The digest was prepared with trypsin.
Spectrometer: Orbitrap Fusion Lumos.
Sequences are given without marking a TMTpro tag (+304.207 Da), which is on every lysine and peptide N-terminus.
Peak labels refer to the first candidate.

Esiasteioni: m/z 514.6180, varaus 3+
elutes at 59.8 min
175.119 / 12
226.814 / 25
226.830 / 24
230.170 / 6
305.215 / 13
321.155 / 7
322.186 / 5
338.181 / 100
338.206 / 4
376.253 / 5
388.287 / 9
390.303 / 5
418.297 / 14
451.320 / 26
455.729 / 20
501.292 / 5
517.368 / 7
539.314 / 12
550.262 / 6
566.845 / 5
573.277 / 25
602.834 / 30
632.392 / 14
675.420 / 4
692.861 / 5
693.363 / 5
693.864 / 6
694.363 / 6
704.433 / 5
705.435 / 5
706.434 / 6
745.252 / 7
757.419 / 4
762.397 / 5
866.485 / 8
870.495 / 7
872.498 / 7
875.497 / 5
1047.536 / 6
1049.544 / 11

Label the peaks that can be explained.
y2 = 338.181 | b8 2+ = 602.834 | y7 2+ = 455.729 | b3 = 632.392 | b1 = 418.297 | whole tag = 305.215 | y1 = 175.119 | y2-NH3 = 321.155 | b2 = 517.368 | y4 = 550.262 | a1 = 390.303

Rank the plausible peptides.
#1 LVDGRFPDYR - high, 99%

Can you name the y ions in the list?
y1, y2, y4 and y7.